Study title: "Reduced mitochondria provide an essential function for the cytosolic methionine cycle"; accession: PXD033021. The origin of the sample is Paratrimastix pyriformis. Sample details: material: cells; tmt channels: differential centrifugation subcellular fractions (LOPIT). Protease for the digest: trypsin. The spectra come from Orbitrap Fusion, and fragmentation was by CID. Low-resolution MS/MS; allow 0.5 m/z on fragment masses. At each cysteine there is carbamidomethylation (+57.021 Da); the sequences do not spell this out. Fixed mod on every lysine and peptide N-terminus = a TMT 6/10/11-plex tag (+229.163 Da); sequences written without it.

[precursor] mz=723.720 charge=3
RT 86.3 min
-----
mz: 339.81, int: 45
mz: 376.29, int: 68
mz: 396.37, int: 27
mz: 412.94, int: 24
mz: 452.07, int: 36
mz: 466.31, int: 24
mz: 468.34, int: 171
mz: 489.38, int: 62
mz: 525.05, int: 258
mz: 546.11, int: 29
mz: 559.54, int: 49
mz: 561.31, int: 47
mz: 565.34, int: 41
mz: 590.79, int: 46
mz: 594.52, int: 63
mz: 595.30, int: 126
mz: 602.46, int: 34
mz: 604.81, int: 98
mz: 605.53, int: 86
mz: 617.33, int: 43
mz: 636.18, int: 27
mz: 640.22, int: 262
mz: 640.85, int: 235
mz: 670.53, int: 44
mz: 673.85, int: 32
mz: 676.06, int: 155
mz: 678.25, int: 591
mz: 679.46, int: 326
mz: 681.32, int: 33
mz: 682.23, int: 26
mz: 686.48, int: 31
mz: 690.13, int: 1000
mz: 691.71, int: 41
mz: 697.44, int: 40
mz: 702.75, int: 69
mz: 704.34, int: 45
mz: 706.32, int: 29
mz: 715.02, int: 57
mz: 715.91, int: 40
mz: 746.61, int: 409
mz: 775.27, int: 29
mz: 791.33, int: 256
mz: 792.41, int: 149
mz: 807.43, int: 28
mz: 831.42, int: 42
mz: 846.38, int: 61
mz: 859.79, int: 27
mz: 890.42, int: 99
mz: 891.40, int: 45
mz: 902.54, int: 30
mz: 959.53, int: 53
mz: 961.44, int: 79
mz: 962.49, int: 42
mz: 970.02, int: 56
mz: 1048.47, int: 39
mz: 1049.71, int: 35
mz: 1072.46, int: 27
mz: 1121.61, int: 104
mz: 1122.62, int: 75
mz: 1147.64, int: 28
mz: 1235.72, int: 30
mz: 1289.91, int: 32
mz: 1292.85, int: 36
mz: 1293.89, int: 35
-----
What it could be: {"HVVNQQLCAVLPEGYGR": "very high"}
Modified residues: only the fixed ones; Molecular formula: C92[13C]4H154N27[15N]O27S; Calculated mass: 2168.1363 Da; From protein: Serine/threonine-protein kinase TOR (PAPYR_2437, A0ABQ8USE4); Species: Paratrimastix pyriformis; Neutral mass: 2168.138 Da; Residues whose order the peaks leave open: H1-V2, N4-Q5, P12-E13, G14-R17
Annotated peaks: 452.07: y4, 466.31: b2, 468.34: b6++, 525.05: b7++, 561.31: y10++, 565.34: b3, 604.81: b8++, 640.22: b9++, 678.25: y6, 690.13: b10++, 746.61: b11++, 791.33: y7, 792.41: y7 iso1, 807.43: b5, 890.42: y8, 891.40: y8 iso1, 961.44: y9, 962.49: y9 iso1, 1048.47: b7, 1121.61: y10, 1122.62: y10 iso1